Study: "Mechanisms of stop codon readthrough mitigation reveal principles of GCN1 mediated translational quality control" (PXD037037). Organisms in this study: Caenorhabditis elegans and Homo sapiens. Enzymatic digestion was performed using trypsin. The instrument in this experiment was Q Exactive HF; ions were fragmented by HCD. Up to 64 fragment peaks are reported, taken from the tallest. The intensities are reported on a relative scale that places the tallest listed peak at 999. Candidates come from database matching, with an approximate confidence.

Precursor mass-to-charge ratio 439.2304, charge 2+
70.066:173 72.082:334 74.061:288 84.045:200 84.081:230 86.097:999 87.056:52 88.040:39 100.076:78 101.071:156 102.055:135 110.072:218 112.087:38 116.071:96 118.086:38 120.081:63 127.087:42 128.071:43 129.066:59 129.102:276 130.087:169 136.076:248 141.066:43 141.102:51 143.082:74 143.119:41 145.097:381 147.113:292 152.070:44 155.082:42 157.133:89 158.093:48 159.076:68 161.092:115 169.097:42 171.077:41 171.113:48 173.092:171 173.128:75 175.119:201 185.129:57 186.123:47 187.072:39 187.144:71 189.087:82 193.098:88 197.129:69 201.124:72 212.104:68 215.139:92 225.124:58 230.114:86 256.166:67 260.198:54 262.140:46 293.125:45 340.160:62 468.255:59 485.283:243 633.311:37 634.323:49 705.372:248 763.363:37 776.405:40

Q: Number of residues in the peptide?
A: Length: 8 residues.

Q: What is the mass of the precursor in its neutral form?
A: Neutral mass = 2 × (m/z − 1.00728) = 876.446 Da.

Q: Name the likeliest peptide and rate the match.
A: TAGYPNVR
ID confidence: very strong
Competing matches: none in contention

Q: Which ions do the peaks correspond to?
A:
  145.097 a2
  72.082 imm(V)
  74.061 a1
  705.372 y6
  136.076 imm(Y)
  485.283 y4
  175.119 y1
  70.066 imm(P)
  173.092 b2
  230.114 b3
  212.104 b3-H2O
  468.255 y4-NH3
  87.056 imm(N)
  158.093 y1-NH3
  155.082 b2-H2O
  776.405 y7
  112.087 imm(R-NH3)

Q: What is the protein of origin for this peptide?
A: Spectrin beta chain (sma-1, G5EFW3, Caenorhabditis elegans), residues 288 to 295.